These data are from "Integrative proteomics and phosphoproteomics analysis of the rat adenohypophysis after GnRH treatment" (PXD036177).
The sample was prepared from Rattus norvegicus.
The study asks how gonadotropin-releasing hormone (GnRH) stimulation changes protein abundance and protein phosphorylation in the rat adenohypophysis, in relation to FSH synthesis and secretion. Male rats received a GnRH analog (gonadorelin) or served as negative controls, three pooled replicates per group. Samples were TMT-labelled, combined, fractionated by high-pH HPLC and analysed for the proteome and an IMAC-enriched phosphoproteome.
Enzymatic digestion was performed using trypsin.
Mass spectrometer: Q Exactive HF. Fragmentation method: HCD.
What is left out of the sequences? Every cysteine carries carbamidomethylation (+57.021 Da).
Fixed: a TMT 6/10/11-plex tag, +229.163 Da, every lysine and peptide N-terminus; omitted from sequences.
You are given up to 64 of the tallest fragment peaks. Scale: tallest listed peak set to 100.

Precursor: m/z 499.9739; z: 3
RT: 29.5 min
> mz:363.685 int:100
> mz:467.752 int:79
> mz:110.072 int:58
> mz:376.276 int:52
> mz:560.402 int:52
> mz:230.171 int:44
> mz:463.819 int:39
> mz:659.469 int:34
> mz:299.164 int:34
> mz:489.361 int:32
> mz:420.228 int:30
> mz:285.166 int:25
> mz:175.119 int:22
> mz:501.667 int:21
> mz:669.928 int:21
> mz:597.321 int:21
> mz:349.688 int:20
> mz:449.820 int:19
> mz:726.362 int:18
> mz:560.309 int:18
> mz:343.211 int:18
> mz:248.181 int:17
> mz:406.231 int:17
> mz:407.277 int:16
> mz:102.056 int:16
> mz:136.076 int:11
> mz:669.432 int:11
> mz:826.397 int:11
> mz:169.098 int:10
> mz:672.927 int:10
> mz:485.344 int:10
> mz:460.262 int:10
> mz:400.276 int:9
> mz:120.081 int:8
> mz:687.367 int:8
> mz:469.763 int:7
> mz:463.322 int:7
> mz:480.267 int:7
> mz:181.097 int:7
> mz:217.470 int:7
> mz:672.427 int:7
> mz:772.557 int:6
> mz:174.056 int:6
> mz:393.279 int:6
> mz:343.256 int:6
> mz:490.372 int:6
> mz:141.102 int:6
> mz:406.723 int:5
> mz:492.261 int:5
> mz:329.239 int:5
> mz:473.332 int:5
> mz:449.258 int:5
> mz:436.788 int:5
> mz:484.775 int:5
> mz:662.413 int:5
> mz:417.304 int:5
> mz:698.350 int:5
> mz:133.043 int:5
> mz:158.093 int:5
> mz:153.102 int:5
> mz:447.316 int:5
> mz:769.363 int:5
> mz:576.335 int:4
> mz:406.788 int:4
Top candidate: ETHEIVALK (prob. 65%) or ETHEIVAIK (prob. 35%)
Measured neutral mass: 1496.900 Da
What each peak is (first sequence):
| m/z | ion |
|---|---|
| 102.06 | immonium E |
| 110.07 | immonium H |
| 230.17 | whole tag |
| 299.16 | b3++ |
| 363.69 | b4++ |
| 376.28 | y1 |
| 420.23 | b5++ |
| 460.26 | b2 |
| 469.76 | b6++ |
| 489.36 | y2 |
| 560.40 | y3 |
| 597.32 | b3 |
| 659.47 | y4 |
| 726.36 | b4 |
| 772.56 | y5 |